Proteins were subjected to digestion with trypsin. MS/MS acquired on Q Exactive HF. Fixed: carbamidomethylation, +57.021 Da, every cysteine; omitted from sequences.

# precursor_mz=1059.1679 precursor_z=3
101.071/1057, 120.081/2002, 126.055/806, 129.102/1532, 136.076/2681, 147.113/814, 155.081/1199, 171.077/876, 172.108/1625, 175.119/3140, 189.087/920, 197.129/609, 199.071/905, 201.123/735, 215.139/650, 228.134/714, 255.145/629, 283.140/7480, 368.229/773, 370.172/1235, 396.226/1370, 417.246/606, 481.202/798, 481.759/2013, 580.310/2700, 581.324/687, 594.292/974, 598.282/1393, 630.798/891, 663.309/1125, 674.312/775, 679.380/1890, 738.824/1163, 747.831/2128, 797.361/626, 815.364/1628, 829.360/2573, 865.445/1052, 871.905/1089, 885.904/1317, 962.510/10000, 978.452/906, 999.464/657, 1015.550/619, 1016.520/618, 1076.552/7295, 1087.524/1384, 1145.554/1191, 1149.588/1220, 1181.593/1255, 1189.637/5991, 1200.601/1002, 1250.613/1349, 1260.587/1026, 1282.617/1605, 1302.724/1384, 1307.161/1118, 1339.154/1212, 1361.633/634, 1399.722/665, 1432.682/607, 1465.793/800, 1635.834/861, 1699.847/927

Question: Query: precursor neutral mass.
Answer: By the relation M = (m/z − 1.00728) × 3, M is 3174.482 Da.

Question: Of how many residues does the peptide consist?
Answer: It contains 26 residues.

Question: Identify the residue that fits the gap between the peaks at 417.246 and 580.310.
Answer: Taking the difference yields 163.064, in agreement with tyrosine (Y), residue mass 163.063.

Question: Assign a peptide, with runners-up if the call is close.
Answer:
1) ESPGQLSDYRVEN(+0.98)SM(+15.99)YIINPWVYLER | 0.98

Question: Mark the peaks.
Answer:
| m/z | ion |
|---|---|
| 101.071 | Imm-Q |
| 136.076 | Imm-Y |
| 155.081 | int PG |
| 175.119 | y_1 |
| 189.087 | a_2 |
| 199.071 | b_2-18 |
| 201.123 | int LS |
| 228.134 | int IN |
| 283.140 | int PGQ |
| 370.172 | int SPGQ |
| 396.226 | int PGQL |
| 417.246 | y_3 |
| 481.202 | b_5-18 |
| 481.759 | y_7^2 |
| 580.310 | y_4 |
| 594.292 | b_6-18 |
| 598.282 | int PGQLSD |
| 679.380 | y_5 |
| 962.510 | y_7 |
| 1076.552 | y_8 |
| 1149.588 | y_18-64^2 |
| 1181.593 | y_18^2 |
| 1189.637 | y_9 |
| 1250.613 | y_20-64^2 |
| 1282.617 | y_20^2 |
| 1302.724 | y_10 |
| 1307.161 | y_21-64^2 |
| 1339.154 | y_21^2 |
| 1361.633 | b_12 |
| 1465.793 | y_11 |
| 1699.847 | y_13 |

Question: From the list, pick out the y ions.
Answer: y1, y3, y4, y5, y7, y8, y9, y10, y11, y13, y18, y20 and y21.

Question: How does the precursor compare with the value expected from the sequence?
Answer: Calc. m/z 1059.1729, error -4.7 ppm.